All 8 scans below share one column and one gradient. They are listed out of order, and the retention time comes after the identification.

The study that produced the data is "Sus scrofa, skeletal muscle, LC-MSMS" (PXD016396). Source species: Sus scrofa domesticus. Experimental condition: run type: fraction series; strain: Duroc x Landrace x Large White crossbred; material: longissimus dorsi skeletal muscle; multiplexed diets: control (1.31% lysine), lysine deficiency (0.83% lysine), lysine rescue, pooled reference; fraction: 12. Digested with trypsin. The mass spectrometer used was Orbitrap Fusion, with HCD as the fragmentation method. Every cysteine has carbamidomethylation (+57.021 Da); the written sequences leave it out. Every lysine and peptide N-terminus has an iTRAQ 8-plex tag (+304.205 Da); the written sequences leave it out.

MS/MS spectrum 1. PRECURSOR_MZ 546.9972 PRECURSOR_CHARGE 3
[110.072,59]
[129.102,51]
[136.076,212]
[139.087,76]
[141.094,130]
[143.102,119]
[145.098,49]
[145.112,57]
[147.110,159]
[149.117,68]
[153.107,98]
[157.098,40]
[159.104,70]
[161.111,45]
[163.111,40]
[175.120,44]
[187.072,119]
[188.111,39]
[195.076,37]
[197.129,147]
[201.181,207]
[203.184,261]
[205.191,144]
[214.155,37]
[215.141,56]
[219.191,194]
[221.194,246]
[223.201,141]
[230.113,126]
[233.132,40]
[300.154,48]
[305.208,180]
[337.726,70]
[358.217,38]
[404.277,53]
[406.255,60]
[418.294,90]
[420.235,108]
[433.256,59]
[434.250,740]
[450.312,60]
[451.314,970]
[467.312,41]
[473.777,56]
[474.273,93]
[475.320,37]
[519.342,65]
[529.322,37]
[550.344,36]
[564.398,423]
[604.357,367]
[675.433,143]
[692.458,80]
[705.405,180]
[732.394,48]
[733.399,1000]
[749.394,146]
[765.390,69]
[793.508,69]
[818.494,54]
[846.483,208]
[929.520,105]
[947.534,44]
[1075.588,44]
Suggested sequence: EIGELTQLK 0.99
Ions assigned:
- 451.31: y1
- 564.40: y2
- 692.46: y3
- 793.51: y4
- 434.25: b1
- 604.36: b3
- 733.40: b4
- 846.48: b5
- 947.53: b6
- 1075.59: b7
- 675.43: y3-NH3
- 529.32: b2-H2O
- 929.52: b6-H2O
- 406.26: a1
- 519.34: a2
- 705.41: a4
- 187.07: int. GE
- 230.11: int. TQ
- 300.15: int. IGE
Eluted at 53.2 min

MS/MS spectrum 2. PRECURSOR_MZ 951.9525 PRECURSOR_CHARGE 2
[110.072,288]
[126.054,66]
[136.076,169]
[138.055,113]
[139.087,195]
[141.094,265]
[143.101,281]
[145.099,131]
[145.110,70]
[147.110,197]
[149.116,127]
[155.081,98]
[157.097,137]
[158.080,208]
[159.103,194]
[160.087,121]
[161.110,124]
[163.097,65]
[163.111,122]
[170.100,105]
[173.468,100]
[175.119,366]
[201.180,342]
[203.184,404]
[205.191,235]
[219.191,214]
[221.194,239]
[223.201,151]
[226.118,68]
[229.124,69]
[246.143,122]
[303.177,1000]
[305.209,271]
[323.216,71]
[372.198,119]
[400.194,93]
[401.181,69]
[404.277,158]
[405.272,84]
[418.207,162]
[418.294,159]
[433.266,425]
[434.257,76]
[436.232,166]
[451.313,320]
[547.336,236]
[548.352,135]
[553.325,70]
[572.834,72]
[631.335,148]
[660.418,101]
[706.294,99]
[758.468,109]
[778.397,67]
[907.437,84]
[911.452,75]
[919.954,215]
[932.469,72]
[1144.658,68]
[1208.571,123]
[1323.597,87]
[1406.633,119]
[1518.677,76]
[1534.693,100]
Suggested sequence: QM[+15.9949]DFELLCQN[+0.9840]GAR 0.99
Ions assigned:
- 175.12: y1
- 303.18: y3
- 418.21: y4
- 706.29: y6
- 932.47: y8
- 1208.57: y10
- 1323.60: y11
- 433.27: b1
- 400.19: y4-H2O
- 401.18: y4-NH3
- 1406.63: y12-CH4SO
- 631.34: b3-CH4SO
- 405.27: a1
- 919.95: precursor-CH4SO++
Eluted at 53.6 min

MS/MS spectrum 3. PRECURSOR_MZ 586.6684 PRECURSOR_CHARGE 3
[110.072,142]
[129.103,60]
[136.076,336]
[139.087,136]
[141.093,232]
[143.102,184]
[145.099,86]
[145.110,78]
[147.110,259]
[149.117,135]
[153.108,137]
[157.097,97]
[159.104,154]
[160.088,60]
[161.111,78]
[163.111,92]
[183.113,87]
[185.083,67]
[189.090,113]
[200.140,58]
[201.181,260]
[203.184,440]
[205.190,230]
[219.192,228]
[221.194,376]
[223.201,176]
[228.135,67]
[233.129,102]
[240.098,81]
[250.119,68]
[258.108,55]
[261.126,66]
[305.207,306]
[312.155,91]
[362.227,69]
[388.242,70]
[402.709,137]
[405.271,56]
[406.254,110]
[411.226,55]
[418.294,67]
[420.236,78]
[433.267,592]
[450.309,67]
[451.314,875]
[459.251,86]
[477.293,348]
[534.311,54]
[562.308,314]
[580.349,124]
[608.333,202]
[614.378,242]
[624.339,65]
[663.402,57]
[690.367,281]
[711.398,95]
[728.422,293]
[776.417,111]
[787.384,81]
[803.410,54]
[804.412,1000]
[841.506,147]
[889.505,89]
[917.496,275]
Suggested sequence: QEQNIINYK 0.99
Ions assigned:
- 451.31: y1
- 614.38: y2
- 728.42: y3
- 841.51: y4
- 433.27: b1
- 562.31: b2
- 690.37: b3
- 804.41: b4
- 917.50: b5
- 711.40: y3-NH3
- 787.38: b4-NH3
- 405.27: a1
- 534.31: a2
- 776.42: a4
- 200.14: int. NI-CO
- 228.14: int. NI
- 240.10: int. EQ-H2O
- 258.11: int. EQ
- 136.08: Y immonium
Eluted at 39.5 min

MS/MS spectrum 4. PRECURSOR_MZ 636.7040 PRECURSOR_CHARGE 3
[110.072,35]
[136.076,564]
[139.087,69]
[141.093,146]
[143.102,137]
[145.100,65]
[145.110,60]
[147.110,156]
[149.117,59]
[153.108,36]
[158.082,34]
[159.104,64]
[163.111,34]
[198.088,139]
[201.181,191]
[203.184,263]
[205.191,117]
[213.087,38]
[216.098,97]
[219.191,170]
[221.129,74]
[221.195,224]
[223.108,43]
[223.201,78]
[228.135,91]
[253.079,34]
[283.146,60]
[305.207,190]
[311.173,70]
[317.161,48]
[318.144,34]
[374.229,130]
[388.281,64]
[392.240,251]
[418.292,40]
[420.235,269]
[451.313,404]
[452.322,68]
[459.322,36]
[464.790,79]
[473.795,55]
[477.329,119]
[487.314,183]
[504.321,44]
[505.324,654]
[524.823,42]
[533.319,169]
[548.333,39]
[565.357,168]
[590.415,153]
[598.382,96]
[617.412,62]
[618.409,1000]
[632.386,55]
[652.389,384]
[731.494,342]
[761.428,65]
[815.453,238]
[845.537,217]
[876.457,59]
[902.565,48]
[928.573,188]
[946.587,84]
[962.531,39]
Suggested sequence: SLIINTFYSNK 0.99
Ions assigned:
- 451.31: y1
- 565.36: y2
- 652.39: y3
- 815.45: y4
- 962.53: y5
- 392.24: b1
- 505.32: b2
- 618.41: b3
- 731.49: b4
- 845.54: b5
- 946.59: b6
- 548.33: y2-NH3
- 487.31: b2-H2O
- 928.57: b6-H2O
- 477.33: a2
- 590.42: a3
- 198.09: int. NT-H2O
- 216.10: int. NT
- 228.14: int. IN
- 136.08: Y immonium
Eluted at 59.5 min

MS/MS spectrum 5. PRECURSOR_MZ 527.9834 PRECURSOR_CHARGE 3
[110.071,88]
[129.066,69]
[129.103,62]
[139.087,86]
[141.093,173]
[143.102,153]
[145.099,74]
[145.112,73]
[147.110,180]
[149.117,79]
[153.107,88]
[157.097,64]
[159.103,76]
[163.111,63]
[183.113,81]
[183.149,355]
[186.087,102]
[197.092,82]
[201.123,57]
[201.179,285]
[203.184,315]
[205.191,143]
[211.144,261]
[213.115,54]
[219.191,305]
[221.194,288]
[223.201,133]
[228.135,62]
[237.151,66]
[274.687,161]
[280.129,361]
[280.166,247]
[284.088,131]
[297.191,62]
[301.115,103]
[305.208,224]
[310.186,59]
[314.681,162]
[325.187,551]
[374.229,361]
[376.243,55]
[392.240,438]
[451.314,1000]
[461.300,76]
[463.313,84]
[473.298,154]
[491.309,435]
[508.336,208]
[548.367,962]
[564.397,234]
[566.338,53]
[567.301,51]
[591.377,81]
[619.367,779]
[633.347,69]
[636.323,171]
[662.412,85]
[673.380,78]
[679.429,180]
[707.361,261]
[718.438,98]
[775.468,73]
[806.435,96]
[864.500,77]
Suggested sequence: SVQVGQDLK 0.99
Ions assigned:
- 451.31: y1
- 564.40: y2
- 679.43: y3
- 864.50: y5
- 392.24: b1
- 491.31: b2
- 619.37: b3
- 718.44: b4
- 473.30: b2-H2O
- 463.31: a2
- 591.38: a3
- 305.21: tag ion
Eluted at 35.0 min

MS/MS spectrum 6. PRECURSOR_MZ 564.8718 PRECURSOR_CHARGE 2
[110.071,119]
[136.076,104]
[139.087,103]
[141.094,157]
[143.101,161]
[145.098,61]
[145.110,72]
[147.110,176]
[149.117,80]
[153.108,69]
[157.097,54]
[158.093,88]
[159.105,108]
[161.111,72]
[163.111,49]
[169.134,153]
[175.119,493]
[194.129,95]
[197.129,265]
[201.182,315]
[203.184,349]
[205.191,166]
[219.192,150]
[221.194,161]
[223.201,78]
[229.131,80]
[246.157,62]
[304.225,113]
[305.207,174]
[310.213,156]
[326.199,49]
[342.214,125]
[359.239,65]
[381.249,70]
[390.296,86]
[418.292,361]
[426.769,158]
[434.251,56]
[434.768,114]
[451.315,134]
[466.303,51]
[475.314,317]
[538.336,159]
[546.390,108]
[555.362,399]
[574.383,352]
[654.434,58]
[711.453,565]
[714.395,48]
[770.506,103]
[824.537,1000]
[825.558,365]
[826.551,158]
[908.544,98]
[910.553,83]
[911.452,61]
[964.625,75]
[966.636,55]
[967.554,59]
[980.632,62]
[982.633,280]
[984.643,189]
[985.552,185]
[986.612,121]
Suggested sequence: LGVPVIAR 0.99
Ions assigned:
- 175.12: y1
- 246.16: y2
- 359.24: y3
- 555.36: y5
- 654.43: y6
- 711.45: y7
- 418.29: b1
- 475.31: b2
- 574.38: b3
- 770.51: b5
- 158.09: y1-NH3
- 229.13: y2-NH3
- 342.21: y3-NH3
- 538.34: y5-NH3
- 390.30: a1
- 546.39: a3
- 310.21: int. PVI
- 381.25: int. PVIA
Eluted at 45.8 min

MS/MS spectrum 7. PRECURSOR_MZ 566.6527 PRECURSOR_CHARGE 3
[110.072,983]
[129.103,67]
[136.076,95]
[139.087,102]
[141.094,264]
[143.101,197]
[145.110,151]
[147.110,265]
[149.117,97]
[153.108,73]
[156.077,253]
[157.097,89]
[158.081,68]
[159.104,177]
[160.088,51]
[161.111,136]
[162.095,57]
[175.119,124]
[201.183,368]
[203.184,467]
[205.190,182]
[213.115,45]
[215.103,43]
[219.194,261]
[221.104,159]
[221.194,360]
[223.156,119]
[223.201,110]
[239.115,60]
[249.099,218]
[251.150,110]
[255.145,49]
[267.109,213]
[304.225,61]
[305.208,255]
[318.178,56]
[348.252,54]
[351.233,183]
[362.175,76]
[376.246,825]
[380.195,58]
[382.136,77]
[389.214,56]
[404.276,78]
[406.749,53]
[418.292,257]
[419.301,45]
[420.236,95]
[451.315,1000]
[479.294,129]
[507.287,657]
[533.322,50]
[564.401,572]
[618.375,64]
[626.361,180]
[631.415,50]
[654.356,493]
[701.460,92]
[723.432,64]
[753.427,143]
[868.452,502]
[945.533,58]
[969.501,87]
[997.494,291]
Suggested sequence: AMFVDEHLK 0.99
Ions assigned:
- 451.32: y1
- 564.40: y2
- 701.46: y3
- 351.23: y3++
- 945.53: y5
- 376.25: b1
- 507.29: b2
- 654.36: b3
- 753.43: b4
- 868.45: b5
- 997.49: b6
- 406.75: y4-H2O++
- 348.25: a1
- 479.29: a2
- 626.36: a3
- 969.50: a6
- 215.10: int. VD
- 223.16: int. HL-CO
- 239.12: int. EH-CO
- 249.10: int. EH-H2O
- 251.15: int. HL
- 267.11: int. EH
- 380.20: int. EHL
- 382.14: int. DEH
- 110.07: H immonium
Eluted at 44.3 min

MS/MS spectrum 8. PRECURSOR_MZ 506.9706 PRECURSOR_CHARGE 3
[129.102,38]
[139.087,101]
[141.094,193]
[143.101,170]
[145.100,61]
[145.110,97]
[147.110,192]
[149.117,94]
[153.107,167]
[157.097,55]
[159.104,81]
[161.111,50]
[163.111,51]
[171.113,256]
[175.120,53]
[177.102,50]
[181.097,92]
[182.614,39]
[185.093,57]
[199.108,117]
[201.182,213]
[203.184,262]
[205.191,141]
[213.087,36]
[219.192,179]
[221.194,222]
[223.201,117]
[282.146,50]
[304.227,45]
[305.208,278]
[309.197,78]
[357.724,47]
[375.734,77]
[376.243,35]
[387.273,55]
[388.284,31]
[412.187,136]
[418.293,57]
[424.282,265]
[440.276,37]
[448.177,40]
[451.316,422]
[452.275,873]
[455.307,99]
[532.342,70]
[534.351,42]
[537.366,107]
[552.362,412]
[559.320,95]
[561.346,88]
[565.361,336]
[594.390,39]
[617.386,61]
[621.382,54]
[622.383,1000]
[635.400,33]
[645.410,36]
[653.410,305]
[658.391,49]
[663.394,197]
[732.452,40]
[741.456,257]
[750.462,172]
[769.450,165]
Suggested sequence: FLGFPTTK 0.99
Ions assigned:
- 451.32: y1
- 552.36: y2
- 653.41: y3
- 750.46: y4
- 375.73: y4++
- 452.28: b1
- 565.36: b2
- 622.38: b3
- 769.45: b4
- 534.35: y2-H2O
- 635.40: y3-H2O
- 732.45: y4-H2O
- 424.28: a1
- 537.37: a2
- 594.39: a3
- 741.46: a4
- 171.11: int. LG
- 181.10: int. PT-H2O
- 199.11: int. PT
- 305.21: tag ion
Eluted at 55.8 min